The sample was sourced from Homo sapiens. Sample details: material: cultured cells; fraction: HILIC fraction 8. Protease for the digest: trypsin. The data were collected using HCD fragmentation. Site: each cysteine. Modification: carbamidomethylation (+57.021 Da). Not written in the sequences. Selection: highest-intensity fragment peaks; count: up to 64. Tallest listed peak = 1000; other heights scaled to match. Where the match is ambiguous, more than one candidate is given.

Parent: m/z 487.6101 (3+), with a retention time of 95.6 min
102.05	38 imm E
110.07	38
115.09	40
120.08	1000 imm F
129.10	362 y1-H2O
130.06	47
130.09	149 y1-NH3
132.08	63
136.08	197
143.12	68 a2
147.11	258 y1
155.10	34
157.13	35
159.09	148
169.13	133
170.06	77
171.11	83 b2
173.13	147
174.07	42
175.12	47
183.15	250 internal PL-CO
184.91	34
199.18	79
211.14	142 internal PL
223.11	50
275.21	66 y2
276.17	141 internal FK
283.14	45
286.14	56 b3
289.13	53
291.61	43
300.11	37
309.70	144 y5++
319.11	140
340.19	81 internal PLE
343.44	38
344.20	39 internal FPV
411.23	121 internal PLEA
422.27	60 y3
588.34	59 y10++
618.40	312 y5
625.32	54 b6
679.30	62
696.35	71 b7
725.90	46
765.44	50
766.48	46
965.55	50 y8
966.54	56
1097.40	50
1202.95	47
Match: LGDPLEAFPVFKK [0.99]
Modifications: none; Precursor mass error: +0.7 ppm; Matched intensity: 65%; Bonds covered: 9 of 12; Protein match: N-alpha-acetyltransferase 40 (NAA40, Q86UY6); Species: Homo sapiens; Order not fixed by the main ion series: L1-G2, P4-L5, P9-V10